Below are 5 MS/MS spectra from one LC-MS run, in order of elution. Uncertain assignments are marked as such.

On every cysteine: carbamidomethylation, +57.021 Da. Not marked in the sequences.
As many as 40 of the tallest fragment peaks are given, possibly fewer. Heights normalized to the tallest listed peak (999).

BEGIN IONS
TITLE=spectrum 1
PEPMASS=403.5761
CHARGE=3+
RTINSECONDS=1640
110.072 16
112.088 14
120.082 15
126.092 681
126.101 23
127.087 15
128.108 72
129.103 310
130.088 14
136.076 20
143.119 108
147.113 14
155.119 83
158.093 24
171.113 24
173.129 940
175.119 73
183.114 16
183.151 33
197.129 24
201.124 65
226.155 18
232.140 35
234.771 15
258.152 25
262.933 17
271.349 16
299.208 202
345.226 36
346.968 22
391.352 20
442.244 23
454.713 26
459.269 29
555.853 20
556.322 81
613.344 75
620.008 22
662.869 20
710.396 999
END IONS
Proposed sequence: (+42.01)-TVKKPGPNLGR (confidence 98%)
Matched peaks:
- y1, 175.12
- y2, 232.14
- y3, 345.23
- y4, 459.27
- y5, 556.32
- y6, 613.34
- y7, 710.40
- y1-NH3, 158.09
- y4-NH3, 442.24
- Imm-R-NH3, 112.09

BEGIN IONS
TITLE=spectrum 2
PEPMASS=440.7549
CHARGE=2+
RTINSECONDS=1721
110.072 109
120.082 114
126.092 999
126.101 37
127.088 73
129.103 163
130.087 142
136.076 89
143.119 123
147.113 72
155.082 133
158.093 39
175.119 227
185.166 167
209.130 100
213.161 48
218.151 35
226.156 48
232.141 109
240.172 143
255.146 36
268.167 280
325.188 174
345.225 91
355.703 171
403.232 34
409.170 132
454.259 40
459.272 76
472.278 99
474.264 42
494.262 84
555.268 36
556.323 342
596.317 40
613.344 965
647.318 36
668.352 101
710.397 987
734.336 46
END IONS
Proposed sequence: (+42.01)-KPGPNLGR (confidence 99%)
Matched peaks:
- y1, 175.12
- y2, 232.14
- y3, 345.23
- y4, 459.27
- y5, 556.32
- y6, 613.34
- y7, 710.40
- y7²⁺, 355.70
- b2, 268.17
- b3, 325.19
- y1-NH3, 158.09
- y6-NH3, 596.32
- a1, 143.12
- a2, 240.17
- internal PG-CO, 127.09
- internal PG, 155.08

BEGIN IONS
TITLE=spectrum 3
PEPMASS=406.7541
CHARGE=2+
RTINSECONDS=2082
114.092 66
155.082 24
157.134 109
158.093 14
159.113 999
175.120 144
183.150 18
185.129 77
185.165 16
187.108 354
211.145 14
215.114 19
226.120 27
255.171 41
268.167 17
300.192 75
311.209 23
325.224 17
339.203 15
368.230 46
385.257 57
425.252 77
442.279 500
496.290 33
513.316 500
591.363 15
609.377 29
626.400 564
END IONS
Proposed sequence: SVLAGPLR (confidence 99%)
Matched peaks:
- y1, 175.12
- y3, 385.26
- y4, 442.28
- y5, 513.32
- y6, 626.40
- b2, 187.11
- b3, 300.19
- y1-NH3, 158.09
- y3-NH3, 368.23
- y4-NH3, 425.25
- y5-NH3, 496.29
- y6-NH3, 609.38
- a2, 159.11
- internal GP, 155.08
- internal LA-CO, 157.13
- internal PL-CO, 183.15
- internal LA, 185.13
- internal PL, 211.15
- internal AGP, 226.12
- internal GPL, 268.17
- internal LAGP, 339.20

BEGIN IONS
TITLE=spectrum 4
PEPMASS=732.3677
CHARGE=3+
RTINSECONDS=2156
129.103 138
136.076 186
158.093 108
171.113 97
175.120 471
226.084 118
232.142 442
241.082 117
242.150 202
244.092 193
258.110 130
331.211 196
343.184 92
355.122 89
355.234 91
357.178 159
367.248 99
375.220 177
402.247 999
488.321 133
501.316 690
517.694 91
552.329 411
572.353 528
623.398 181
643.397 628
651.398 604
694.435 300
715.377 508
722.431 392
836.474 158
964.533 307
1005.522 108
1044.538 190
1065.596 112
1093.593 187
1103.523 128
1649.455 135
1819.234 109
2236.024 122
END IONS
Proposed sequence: RPLQGVANQEPSN(+0.98)CAAVAVGR (confidence 70%) or RPLQGVANQEPSNCAAVAVGR with an M+1 precursor (confidence 20%)
Matched peaks (top candidate):
- y1, 175.12
- y2, 232.14
- y3, 331.21
- y4, 402.25
- y5, 501.32
- y6, 572.35
- y7, 643.40
- b3, 367.25
- b5, 552.33
- b6, 651.40
- b7, 722.43
- b8, 836.47
- b9, 964.53
- b10, 1093.59
- y1-NH3, 158.09
- a6, 623.40
- a7, 694.44
- internal VA, 171.11
- internal LQ, 242.15
- internal QE, 258.11

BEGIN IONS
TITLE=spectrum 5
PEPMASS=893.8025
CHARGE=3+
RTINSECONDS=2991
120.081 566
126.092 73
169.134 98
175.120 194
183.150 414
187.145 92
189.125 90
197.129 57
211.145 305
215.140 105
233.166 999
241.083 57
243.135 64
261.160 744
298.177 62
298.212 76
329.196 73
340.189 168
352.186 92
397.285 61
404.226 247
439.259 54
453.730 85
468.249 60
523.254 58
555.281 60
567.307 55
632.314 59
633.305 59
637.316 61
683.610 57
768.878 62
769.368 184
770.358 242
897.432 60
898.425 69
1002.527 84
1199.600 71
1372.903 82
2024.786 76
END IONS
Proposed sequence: FLVPLEQSPVLEQSTLQHNNQTR with an M+1 precursor (confidence 45%) or FLVPLEQSPVLEQSTLQHNN(+0.98)QTR (confidence 25%) or FLVPLEQSPVLEQSTLQ(+0.98)HNNQTR (confidence 5%) or FLVPLEQSPVLEQSTLQHN(+0.98)NQTR (confidence 5%) or other (confidence 20%)
Matched peaks (top candidate):
- y1, 175.12
- y3, 404.23
- y5, 632.31
- y6, 769.37
- y7, 897.43
- b2, 261.16
- a2, 233.17
- internal VP-CO, 169.13
- internal PL-CO, 183.15
- internal TL-CO, 187.15
- internal VP, 197.13
- internal PL, 211.15
- internal TL, 215.14
- internal LE, 243.14
- internal PLE, 340.19
- internal VPLE, 439.26
- internal PLEQ, 468.25
- internal PLEQS, 555.28
- Imm-F, 120.08

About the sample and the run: organism=Homo sapiens. Digestion: trypsin. Fragmentation used: HCD.